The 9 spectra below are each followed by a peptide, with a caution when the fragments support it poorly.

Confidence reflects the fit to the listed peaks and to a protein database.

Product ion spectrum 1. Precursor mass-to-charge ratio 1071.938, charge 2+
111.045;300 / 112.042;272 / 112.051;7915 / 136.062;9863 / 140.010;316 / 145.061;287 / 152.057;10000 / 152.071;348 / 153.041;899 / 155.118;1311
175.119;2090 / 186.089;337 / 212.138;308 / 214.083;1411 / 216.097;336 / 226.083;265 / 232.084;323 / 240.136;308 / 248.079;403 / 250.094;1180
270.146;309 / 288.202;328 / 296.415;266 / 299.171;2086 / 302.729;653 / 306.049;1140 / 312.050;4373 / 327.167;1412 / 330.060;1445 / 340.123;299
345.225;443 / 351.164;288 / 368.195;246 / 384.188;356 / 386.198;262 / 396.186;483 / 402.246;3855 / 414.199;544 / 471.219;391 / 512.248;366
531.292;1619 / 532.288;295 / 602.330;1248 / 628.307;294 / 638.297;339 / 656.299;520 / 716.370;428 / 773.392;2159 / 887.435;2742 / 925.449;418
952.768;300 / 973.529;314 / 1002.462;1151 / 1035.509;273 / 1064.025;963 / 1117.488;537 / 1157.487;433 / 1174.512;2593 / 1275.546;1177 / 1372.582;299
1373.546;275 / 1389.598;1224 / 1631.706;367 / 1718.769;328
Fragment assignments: 175.119 y(1), 288.202 y(2), 345.225 y(3), 402.246 y(4), 531.292 y(5), 602.330 y(6), 716.370 y(7), 773.392 y(8), 887.435 y(9), 1002.462 y(10), 1117.488 y(11), 1174.512 y(12), 1389.598 y(14), 1631.706 y(17), 145.061 b(2), 1157.487 y(12)-NH3, 1372.582 y(14)-NH3, 214.083 b(3)-H2O, 327.167 b(4)-H2O, 414.199 b(5)-H3PO4, 471.219 b(6)-H3PO4, 656.299 b(8)-H3PO4
Candidate peptides:
1) SGSIS(+79.97)GGQNTGDDNGNAEGGLR (confidence 60%)
2) SGS(+79.97)ISGGQNTGDDNGNAEGGLR (confidence 40%)
The doubt is over which residue is modified.

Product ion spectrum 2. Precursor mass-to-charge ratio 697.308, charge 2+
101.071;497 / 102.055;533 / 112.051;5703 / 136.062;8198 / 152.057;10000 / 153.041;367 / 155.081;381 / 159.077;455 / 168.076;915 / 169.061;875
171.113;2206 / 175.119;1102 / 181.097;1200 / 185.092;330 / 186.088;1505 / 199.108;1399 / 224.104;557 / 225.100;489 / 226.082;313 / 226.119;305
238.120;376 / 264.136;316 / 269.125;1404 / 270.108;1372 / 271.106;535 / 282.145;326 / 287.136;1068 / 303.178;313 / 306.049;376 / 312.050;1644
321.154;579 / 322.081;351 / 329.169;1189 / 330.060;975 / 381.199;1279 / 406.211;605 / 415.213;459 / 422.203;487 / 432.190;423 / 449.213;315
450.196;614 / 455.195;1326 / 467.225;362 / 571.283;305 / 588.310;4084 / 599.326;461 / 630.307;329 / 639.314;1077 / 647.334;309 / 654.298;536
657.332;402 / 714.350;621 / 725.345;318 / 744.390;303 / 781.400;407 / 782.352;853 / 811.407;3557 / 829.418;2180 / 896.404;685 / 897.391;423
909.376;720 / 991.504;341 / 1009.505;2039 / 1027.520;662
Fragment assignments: 175.119 y(1), 303.178 y(2), 588.310 y(5), 909.376 y(8), 455.195 y(8)^2+, 186.088 b(2), 287.136 b(3), 639.314 b(7), 571.283 y(5)-NH3, 657.332 y(6)-H3PO4, 329.169 y(6)-H3PO4^2+, 714.350 y(7)-H3PO4, 811.407 y(8)-H3PO4, 406.211 y(8)-H3PO4^2+, 1009.505 y(10)-H3PO4, 168.076 b(2)-H2O, 169.061 b(2)-NH3, 269.125 b(3)-H2O, 270.108 b(3)-NH3, 467.225 b(5)-H2O, 101.071 a(1), 322.081 PGS(+79.97) internal
Candidate peptides:
1) QGTPTPGS(+79.97)PSTQR (confidence 99%)

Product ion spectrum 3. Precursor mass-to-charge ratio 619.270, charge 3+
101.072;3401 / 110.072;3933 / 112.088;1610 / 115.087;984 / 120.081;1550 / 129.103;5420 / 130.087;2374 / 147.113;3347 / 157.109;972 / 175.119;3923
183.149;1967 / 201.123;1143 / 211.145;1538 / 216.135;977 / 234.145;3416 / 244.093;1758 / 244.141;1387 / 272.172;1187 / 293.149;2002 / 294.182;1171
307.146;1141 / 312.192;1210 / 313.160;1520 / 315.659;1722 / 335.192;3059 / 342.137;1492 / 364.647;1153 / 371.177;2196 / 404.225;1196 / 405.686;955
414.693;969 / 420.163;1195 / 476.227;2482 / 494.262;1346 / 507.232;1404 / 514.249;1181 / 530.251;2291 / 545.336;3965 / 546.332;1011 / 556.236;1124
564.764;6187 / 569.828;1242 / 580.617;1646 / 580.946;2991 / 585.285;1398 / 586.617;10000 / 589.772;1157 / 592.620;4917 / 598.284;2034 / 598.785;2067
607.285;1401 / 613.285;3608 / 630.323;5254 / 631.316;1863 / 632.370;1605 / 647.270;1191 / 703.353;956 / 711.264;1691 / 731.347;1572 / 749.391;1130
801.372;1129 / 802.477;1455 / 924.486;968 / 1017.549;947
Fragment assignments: 175.119 y(1), 404.225 y(3), 630.323 y(5), 244.141 b(2), 731.347 b(7), 530.251 b(10)^2+, 157.109 y(1)-H2O, 514.249 y(9)-H3PO4^2+, 607.285 y(11)-H3PO4^2+, 647.270 y(11)-H2O^2+, 801.372 y(15)-H3PO4^2+, 585.285 b(6)-NH3, 564.764 b(11)-H3PO4^2+, 703.353 a(7), 586.617 p-H3PO4^3+, 244.093 GEG internal, 101.072 Imm-Q, 112.088 Imm-R-NH3, 120.081 Imm-F
Candidate peptides:
1) RSGPFGEGRDS(+79.97)PETQR (confidence 90%)

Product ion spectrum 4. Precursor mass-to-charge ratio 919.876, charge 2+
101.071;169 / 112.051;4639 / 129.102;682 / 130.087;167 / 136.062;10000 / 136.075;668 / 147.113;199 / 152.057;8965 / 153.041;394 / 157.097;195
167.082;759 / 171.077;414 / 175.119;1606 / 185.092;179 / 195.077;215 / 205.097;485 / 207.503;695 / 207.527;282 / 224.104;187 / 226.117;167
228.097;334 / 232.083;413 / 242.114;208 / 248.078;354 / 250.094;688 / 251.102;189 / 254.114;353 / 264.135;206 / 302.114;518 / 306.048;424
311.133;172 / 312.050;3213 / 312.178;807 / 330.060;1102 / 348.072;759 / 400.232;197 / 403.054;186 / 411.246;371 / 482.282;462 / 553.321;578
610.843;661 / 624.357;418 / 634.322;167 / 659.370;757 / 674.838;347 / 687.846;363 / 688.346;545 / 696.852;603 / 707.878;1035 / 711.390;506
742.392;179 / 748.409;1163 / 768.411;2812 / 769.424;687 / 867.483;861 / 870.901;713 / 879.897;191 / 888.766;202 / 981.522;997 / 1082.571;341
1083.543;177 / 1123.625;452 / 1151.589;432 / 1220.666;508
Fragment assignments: 175.119 y(1), 312.178 y(2), 411.246 y(3), 482.282 y(4), 553.321 y(5), 624.357 y(6), 711.390 y(7), 768.411 y(8), 867.483 y(9), 981.522 y(10), 1082.571 y(11), 251.102 b(2), 1151.589 y(12)-H3PO4, 136.075 Imm-Y
Candidate peptides:
1) YSS(+79.97)TAS(+79.97)TNVGSAAAVHR (confidence 55%)
2) YSST(+79.97)AS(+79.97)TNVGSAAAVHR (confidence 20%)
3) YSS(+79.97)T(+79.97)ASTNVGSAAAVHR (confidence 10%)
4) YS(+79.97)STAS(+79.97)TNVGSAAAVHR (confidence 10%)
The doubt is over which residue is modified.

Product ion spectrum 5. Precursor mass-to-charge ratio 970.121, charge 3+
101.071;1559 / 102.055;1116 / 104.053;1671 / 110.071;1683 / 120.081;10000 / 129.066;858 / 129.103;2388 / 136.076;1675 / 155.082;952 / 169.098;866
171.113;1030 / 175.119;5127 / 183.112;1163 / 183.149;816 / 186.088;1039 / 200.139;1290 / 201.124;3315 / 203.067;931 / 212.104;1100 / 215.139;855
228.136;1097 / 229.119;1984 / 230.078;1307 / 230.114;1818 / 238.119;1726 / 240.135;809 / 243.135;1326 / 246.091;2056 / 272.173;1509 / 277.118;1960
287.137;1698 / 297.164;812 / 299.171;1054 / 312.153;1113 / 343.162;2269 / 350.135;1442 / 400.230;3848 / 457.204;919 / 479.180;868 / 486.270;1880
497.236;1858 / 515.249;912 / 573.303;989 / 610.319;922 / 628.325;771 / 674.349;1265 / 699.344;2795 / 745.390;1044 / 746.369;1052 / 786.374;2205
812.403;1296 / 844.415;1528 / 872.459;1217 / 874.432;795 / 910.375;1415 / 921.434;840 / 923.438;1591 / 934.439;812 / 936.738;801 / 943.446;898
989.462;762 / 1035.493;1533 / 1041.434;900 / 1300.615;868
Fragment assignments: 175.119 y(1), 272.173 y(2), 400.230 y(3), 699.344 y(6), 786.374 y(7), 923.438 y(8), 844.415 y(16)^2+, 229.119 b(2), 515.249 b(5), 628.325 b(6), 1035.493 y(20)-H3PO4^2+, 312.153 b(3)-H2O, 497.236 b(5)-H2O, 610.319 b(6)-H2O, 1300.615 b(12)-H2O, 102.055 a(1), 201.124 a(2), 287.137 TQG internal, 299.171 QGL internal, 101.071 Imm-Q, 110.071 Imm-H
Candidate peptides:
1) EVTQGLIGQQS(+79.97)PIASTSAHHSPSDQPR (confidence 85%)

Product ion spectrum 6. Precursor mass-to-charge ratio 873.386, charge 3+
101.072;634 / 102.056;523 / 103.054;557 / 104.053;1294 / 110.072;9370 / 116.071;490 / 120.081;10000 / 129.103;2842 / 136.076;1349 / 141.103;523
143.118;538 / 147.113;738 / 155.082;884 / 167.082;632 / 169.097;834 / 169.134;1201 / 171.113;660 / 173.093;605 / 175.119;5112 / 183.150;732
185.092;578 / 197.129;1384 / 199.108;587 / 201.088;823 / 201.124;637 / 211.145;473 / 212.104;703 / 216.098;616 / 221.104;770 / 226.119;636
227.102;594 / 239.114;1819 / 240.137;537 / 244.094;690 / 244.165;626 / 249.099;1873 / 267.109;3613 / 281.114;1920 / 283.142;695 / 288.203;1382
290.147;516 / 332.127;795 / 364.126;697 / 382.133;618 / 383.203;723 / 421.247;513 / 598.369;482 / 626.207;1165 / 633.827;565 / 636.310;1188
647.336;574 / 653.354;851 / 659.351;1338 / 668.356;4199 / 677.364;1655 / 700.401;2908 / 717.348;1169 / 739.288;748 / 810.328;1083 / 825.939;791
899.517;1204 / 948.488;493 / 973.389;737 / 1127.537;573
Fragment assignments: 175.119 y(1), 290.147 y(2), 700.401 y(6), 717.348 y(12)^2+, 267.109 b(2), 382.133 b(3), 626.207 b(5), 739.288 b(6), 810.328 b(7), 973.389 b(8), 668.356 y(12)-H3PO4^2+, 1127.537 y(20)-H3PO4^2+, 249.099 b(2)-H2O, 364.126 b(3)-H2O, 239.114 a(2), 167.082 PS-H2O internal, 185.092 PS internal, 199.108 PE-CO internal, 201.124 SL internal, 227.102 PE internal, 383.203 PER internal, 102.056 Imm-E, 110.072 Imm-H, 136.076 Imm-Y
Candidate peptides:
1) HEDEDLAYPDPERPSS(+79.97)PSLLDR (confidence 65%)
2) HEDEDLAYPDPERPS(+79.97)SPSLLDR (confidence 20%)
The doubt is over which residue is modified.

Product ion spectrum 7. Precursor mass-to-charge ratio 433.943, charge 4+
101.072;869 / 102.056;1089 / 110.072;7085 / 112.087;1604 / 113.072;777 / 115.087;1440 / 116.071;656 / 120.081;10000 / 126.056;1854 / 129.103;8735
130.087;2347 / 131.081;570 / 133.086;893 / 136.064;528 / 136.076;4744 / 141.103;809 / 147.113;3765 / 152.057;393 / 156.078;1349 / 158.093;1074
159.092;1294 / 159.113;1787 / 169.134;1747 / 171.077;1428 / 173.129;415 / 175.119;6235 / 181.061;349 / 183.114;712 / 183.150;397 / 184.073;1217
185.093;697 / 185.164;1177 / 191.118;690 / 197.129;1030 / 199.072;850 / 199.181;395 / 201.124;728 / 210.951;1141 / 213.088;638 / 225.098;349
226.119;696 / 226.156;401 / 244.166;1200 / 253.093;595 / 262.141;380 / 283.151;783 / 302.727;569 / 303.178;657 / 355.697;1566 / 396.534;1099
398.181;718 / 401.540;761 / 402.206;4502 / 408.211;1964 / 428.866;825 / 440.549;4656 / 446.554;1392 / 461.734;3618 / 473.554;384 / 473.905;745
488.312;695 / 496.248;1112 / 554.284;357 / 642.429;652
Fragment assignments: 175.119 y(1), 303.178 y(2), 554.284 y(4), 355.697 y(5)^2+, 461.734 y(7)^2+, 158.093 y(1)-NH3, 496.248 y(8)-H3PO4^2+, 199.072 b(2)-H2O, 102.056 a(1), 408.211 RNH internal, 101.072 Imm-Q, 110.072 Imm-H, 112.087 Imm-R-NH3
Candidate peptides:
1) ESVDGRS(+79.97)PDRNHQR (confidence 50%)
2) ES(+79.97)VDGRSPDRNHQR (confidence 35%)
The doubt is over which residue is modified.

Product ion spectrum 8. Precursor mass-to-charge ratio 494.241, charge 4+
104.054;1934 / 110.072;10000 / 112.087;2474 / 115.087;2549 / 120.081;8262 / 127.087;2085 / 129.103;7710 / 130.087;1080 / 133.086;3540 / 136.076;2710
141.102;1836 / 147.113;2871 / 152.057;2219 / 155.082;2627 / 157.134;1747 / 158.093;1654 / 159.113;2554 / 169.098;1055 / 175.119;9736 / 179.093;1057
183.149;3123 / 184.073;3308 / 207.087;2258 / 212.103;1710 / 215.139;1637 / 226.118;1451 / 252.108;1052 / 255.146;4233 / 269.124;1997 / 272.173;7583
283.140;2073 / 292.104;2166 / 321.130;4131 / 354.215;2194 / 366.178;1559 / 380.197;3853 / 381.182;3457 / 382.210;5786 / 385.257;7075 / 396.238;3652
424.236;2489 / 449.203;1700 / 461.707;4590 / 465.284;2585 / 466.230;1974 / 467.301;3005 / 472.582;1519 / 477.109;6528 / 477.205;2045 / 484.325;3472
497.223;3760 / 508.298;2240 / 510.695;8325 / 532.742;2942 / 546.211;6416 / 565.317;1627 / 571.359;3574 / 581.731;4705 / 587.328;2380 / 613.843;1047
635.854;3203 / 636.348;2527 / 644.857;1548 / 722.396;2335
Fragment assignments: 175.119 y(1), 272.173 y(2), 385.257 y(3), 484.325 y(4), 571.359 y(5), 510.695 b(8)^2+, 546.211 b(9)^2+, 581.731 b(10)^2+, 158.093 y(1)-NH3, 255.146 y(2)-NH3, 467.301 y(4)-NH3, 269.124 b(2)-NH3, 461.707 b(8)-H3PO4^2+, 497.223 b(9)-H3PO4^2+, 532.742 b(10)-H3PO4^2+, 110.072 Imm-H, 112.087 Imm-R-NH3
Candidate peptides:
1) RES(+79.97)EVSHDAALGASVIPR (confidence 50%)
2) RESEVS(+79.97)HDAALGASVIPR (confidence 40%)
The doubt is over which residue is modified.

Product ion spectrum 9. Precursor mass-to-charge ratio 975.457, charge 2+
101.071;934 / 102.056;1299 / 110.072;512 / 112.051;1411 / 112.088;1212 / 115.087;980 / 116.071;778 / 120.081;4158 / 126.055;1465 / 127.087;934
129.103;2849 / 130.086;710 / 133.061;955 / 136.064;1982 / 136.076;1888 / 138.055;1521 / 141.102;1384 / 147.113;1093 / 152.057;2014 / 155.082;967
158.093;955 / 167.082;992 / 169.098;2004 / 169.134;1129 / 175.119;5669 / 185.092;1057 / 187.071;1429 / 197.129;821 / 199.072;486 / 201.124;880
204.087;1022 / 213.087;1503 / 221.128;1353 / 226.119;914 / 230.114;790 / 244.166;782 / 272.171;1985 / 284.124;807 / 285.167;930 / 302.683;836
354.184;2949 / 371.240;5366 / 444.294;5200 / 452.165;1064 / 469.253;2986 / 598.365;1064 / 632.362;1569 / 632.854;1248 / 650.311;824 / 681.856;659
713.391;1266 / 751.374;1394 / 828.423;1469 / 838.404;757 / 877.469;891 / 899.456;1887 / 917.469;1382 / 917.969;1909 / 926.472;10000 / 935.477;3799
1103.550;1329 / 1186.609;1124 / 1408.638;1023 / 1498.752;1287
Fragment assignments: 175.119 y(1), 444.294 y(4), 1186.609 y(11), 1498.752 y(14), 285.167 b(3), 452.165 b(4), 158.093 y(1)-NH3, 1408.638 b(14)-H3PO4, 101.071 a(2), 926.472 p-H3PO4^2+, 102.056 Imm-E, 112.088 Imm-R-NH3
Candidate peptides:
1) GARS(+79.97)PQSPQESVSDVGLR (confidence 90%)

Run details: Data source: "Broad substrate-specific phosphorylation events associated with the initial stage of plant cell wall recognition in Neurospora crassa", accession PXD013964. The sample originates from Neurospora crassa. Proteolytic enzyme: trypsin. Instrument for these spectra: Q Exactive.